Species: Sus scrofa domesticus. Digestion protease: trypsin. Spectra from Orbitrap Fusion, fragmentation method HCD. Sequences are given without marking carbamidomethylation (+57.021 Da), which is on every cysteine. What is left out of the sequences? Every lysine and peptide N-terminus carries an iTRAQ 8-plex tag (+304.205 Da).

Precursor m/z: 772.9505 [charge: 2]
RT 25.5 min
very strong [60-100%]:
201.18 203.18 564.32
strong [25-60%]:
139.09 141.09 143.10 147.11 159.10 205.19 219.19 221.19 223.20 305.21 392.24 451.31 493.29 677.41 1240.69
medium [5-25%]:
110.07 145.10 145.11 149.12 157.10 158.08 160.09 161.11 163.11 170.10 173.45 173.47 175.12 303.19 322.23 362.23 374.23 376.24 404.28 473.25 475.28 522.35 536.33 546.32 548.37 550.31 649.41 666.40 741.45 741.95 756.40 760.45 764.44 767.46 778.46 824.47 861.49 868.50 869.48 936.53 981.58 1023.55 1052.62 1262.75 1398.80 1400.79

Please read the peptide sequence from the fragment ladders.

The neutral mass of the precursor (m/z 772.9505, 2+) is 1543.886 Da.

y ions read from the C-terminal end; the starting point is water plus a proton (19.018):
y1 451.31: +432.29 = K(+304.21)
y2 522.35: +71.04 = A
y4 666.40: +144.05 = perhaps G + S (order unknown)
y5 767.46: +101.06 = T
y6 868.50: +101.04 = T
y7 981.58: +113.08 = L/I
y8 1052.62: +71.04 = A
Interval from the last y ion to the full peptide (MH+): 492.27 = perhaps G + M, or S + T, after taking off the terminal +304.21 (order unknown)

From the N-terminus, the b series, with one proton (1.007) as its origin:
b1 392.24: +391.23 = S with the terminal +304.21
b2 493.29: +101.05 = T
b3 564.32: +71.03 = A
b4 677.41: +113.09 = L/I
b5 778.46: +101.05 = T
b7 936.53: +158.07 = perhaps A + S, or G + T (order unknown)
b8 1023.55: +87.02 = S
The gap from the last b ion to the whole peptide (MH+, less water) is 503.33, which corresponds to perhaps A + K(+304.21) (order unknown)

The complement of y 666.40 lies 57.03 from b 936.53: G

The assignment is STAITTGSAK, and calculation gives its mass as 1543.903 Da. These steps cannot tell L from I.

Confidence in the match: almost certain
Ions assigned: 392.24 b1; 451.31 y1; 475.28 b2-H2O; 493.29 b2; 522.35 y2; 536.33 a3; 546.32 b3-H2O; 564.32 b3; 666.40 y4; 677.41 b4; 760.45 b5-H2O; 764.44 precursor-NH3 2+; 767.46 y5; 778.46 b5; 861.49 b6-H2O; 868.50 y6; 936.53 b7; 981.58 y7; 1023.55 b8; 1052.62 y8